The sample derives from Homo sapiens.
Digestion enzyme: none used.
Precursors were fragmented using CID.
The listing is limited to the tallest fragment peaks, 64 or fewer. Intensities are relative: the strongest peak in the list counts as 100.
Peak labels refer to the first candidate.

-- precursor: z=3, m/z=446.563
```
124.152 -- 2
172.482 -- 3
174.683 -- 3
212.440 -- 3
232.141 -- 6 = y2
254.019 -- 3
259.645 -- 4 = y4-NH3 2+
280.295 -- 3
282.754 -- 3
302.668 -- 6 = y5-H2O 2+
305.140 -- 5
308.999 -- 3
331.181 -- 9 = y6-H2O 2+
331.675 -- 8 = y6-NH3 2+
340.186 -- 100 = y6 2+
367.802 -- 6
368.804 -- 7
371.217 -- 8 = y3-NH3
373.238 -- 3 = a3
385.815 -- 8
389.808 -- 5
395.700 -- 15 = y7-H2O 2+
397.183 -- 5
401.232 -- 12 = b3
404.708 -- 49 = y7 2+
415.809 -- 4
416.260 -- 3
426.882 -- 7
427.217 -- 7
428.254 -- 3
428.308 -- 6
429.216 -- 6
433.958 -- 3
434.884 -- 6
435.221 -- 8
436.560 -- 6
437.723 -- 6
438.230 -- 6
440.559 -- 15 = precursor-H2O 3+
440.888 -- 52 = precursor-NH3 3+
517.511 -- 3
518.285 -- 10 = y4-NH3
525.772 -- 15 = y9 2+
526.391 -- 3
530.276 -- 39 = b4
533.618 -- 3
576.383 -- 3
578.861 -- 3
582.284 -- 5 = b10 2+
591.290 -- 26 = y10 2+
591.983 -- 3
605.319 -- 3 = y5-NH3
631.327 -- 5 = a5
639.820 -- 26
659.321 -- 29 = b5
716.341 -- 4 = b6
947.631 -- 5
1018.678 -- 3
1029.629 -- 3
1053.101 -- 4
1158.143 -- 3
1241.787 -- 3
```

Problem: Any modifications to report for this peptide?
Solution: No, none to report.

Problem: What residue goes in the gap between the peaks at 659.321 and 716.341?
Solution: The spacing of 57.020 matches glycine (G), whose residue mass is 57.021.

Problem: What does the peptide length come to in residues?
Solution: Residues: 11.

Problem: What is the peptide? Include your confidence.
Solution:
1. RMLEEGSFRGR | 0.99

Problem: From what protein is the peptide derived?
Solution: Derlin-3 (DERL3, Q96Q80), residues 83 to 93; number of other genes with the same peptide: 1.

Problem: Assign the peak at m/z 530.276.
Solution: m/z 530.276 corresponds to b4, i.e. the first 4 residues (RMLE), charge 1+.

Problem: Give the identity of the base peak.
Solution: It is y6 2+ at m/z 340.186: the last 6 residues (GSFRGR), charge 2+.

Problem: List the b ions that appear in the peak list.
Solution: b3, b4, b5, b6 and b10.